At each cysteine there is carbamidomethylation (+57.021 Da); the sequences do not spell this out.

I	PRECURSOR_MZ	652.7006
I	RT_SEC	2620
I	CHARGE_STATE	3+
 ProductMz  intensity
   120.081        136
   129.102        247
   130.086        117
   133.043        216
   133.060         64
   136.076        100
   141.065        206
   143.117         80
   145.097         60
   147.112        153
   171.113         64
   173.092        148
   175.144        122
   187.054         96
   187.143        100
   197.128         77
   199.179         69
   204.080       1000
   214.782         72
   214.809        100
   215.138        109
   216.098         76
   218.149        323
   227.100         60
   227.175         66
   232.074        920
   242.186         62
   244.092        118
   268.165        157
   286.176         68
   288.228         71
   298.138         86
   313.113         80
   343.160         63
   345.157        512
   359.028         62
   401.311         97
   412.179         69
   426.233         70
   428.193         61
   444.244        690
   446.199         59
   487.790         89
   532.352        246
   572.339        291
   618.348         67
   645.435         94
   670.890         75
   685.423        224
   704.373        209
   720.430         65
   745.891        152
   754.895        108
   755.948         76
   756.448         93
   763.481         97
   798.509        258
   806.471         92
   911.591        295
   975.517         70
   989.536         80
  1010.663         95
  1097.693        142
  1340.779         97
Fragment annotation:
| m/z | ion |
|---|---|
| 147.112 | y1 +K |
| 218.149 | y2 +A |
| 444.244 | y4 +PE |
| 572.339 | y5 +K |
| 685.423 | y6 +L |
| 798.509 | y7 +L |
| 911.591 | y8 +L |
| 1010.663 | y9 +V |
| 1097.693 | y10 +S |
| 1340.779 | y12 +DQ |
| 670.890 | y12++ |
| 720.430 | y13++ +V |
| 755.948 | y14++ +A |
| 806.471 | y15++ +T |
| 232.074 | b2 +CA |
| 345.157 | b3 +L |
| 446.199 | b4 +T |
| 129.102 | y1-H2O |
| 130.086 | y1-NH3 |
| 426.233 | y4-H2O |
| 428.193 | b4-H2O |
| 133.043 | a1 |
| 204.080 | a2 |
| 143.117 | internal-AV-CO |
| 145.097 | internal-TA-CO |
| 171.113 | internal-AV |
| 173.092 | internal-TA |
| 187.143 | internal-LT-CO |
| 197.128 | internal-LT-H2O |
| 199.179 | internal-LL-CO |
| 215.138 | internal-LT |
| 216.098 | internal-QS |
| 227.100 | internal-PE |
| 227.175 | internal-LL |
| 242.186 | internal-LK |
| 244.092 | internal-DQ |
| 268.165 | internal-ALT-H2O |
| 286.176 | internal-ALT |
| 298.138 | internal-PEA |
| 343.160 | internal-VDQ |
| 756.448 | y14++ isotope |
ID: CALTAVDQSVLLLKPEAK, confident
PTMs: only the fixed ones | Monoisotopic mass: 1955.0761 Da | Precursor error: +2.0 ppm | Explained intensity: 75% | Backbone bonds with an ion: 14 of 17 | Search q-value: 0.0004 | Protein match: Pregnancy zone protein (Pzp, Q61838) | Residues: 594-611 | Protein's organism: Mus musculus | Observed mass: 1955.080 Da

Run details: Organism: Mus musculus. Conditions of this sample: material: prostate tissue small extracellular vesicles; extract: ultracentrifugation with iodixanol density cushion. The digesting enzyme was trypsin. For these measurements the instrument was Q Exactive HF and fragmentation was done by HCD.